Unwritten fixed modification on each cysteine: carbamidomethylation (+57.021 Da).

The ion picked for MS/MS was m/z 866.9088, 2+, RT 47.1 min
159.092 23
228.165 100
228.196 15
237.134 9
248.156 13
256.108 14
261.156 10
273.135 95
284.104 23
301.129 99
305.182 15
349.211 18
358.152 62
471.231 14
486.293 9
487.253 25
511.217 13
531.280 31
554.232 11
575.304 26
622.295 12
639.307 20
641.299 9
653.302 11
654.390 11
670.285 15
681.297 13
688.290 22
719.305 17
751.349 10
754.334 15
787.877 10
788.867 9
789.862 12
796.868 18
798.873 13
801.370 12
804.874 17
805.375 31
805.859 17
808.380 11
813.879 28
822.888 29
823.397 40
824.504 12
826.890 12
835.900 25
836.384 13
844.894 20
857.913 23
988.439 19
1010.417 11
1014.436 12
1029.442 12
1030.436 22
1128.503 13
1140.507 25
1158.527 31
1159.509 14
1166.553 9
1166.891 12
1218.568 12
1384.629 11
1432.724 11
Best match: NWGLSVYADKPETTK, carrying an aluminium ion in place of three protons (+23.958 Da) at an undetermined site
ID confidence: 90%
Protein: Alpha-1-acid glycoprotein 1 (ORM1, P02763); Species: Homo sapiens; Precursor neutral mass: 1731.803 Da
Ion assignments:
- y2, 248.156
- y3, 349.211
- y5, 575.304
- b2, 301.129
- b3, 358.152
- b4, 471.231
- b9, 1030.436
- b10, 1158.527
- b12, 1384.629
- y14-17(2+), 801.370
- b2-17, 284.104
- b10-18, 1140.507
- a2, 273.135
- parent-18(2+), 857.913
- imm. W, 159.092

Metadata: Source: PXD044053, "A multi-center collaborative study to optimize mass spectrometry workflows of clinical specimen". Derived from Homo sapiens. Proteolysis was carried out with trypsin. Peptide fragmentation: HCD.